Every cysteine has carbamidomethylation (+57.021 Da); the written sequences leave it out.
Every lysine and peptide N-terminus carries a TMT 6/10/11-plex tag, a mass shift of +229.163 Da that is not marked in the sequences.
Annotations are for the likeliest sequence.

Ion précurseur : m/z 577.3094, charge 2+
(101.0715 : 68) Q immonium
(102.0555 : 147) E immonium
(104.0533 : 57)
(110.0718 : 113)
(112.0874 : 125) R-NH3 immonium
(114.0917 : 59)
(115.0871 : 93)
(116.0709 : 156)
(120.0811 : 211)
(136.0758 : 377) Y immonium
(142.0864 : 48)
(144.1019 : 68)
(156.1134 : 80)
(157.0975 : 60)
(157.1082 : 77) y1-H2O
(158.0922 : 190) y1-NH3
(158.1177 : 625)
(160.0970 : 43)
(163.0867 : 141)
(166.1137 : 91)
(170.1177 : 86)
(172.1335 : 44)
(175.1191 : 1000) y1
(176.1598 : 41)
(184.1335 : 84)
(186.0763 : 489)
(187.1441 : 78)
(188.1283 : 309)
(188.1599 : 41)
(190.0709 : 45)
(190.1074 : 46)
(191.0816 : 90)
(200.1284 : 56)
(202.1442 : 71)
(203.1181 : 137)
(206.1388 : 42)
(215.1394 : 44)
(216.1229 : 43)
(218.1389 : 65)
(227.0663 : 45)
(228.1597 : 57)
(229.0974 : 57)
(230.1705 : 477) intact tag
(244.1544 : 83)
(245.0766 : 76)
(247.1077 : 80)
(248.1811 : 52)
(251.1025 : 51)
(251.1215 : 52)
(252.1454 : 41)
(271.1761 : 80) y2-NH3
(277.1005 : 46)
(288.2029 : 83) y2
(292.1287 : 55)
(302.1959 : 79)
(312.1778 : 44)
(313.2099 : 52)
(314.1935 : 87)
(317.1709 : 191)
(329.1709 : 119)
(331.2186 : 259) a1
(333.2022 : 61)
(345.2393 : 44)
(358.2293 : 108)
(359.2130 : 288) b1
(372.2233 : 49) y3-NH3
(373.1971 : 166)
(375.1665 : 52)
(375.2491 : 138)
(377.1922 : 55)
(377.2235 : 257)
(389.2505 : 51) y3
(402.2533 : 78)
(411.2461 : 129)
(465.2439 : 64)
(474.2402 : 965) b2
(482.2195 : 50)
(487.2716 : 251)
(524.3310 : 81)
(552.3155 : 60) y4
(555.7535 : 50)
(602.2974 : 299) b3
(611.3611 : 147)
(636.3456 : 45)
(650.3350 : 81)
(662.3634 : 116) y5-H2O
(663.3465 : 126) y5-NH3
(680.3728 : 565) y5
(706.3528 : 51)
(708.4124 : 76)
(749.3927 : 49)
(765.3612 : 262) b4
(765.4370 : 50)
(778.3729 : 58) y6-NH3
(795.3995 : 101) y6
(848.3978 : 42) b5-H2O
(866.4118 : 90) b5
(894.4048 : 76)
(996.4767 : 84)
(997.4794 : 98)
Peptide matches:
* EN(deam)QYTLR	firm
Modifications: deamidation on N2
Precursor error: +5.6 ppm
Matched intensity: 45%
Backbone bonds with an ion: 6 of 6
Protein match: Laminin subunit alpha-4 (Lama4, P97927)
Taxon: Mus musculus
Order not shown by the fragments: none

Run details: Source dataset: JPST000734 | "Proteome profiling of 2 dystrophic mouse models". This one is from Mus musculus. Sample conditions: strain: C57BL/6 background; material: tibialis anterior muscle; health: mixed: healthy and Duchenne muscular dystrophy models; time: 80 weeks of age; multiplexed genotypes: wild type, mdx, mdx52 (3 mice each); fraction: IEF fraction 20. Digest: trypsin. Mass spectrometer Q Exactive, fragmentation HCD.